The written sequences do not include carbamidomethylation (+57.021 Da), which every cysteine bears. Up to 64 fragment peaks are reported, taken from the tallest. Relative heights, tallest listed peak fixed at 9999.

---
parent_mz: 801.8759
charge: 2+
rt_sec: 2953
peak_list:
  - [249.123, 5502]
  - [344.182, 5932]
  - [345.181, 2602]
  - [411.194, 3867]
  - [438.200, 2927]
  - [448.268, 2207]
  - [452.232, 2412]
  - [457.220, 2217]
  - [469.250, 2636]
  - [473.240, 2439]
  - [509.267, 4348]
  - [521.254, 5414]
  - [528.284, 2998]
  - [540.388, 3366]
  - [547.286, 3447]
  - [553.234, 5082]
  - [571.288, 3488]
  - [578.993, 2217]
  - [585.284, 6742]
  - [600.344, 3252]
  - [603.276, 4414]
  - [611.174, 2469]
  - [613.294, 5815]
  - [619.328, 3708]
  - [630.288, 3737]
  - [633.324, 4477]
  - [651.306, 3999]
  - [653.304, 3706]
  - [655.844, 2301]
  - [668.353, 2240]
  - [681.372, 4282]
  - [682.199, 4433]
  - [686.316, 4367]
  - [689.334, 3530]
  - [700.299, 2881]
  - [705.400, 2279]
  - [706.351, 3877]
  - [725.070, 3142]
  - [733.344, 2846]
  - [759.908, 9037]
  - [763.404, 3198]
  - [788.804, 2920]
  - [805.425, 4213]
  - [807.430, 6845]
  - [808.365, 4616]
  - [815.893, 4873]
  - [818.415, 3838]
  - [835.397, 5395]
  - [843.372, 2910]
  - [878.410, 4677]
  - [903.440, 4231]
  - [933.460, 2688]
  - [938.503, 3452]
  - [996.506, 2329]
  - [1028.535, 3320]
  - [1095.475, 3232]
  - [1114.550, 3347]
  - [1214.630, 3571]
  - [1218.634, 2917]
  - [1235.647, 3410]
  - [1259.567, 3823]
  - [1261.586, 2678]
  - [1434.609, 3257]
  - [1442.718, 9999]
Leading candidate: QSTGVFSAGYNFPID
Certainty: 0.60
Measured neutral mass: 1601.737 Da
Annotated peaks: y3 344.182; b9 835.397; y8-H2O 878.410; y7-NH3 808.365; b6-NH3 603.276; b12 1259.567; b7-H2O 689.334; b11-NH3 1095.475; b5 473.240

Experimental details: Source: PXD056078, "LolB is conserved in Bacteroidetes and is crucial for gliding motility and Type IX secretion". organism=Flavobacterium johnsoniae. Membranes pelleted by ultracentrifugation, inner membrane solubilized with N-lauroylsarcosine; FASP trypsin digestion; nanoElute2 60 min gradient, C18 25 cm column; timsTOF Pro PASEF; PEAKS label-free quantification. The protein sample was treated with trypsin for digestion. Spectra from timsTOF Pro.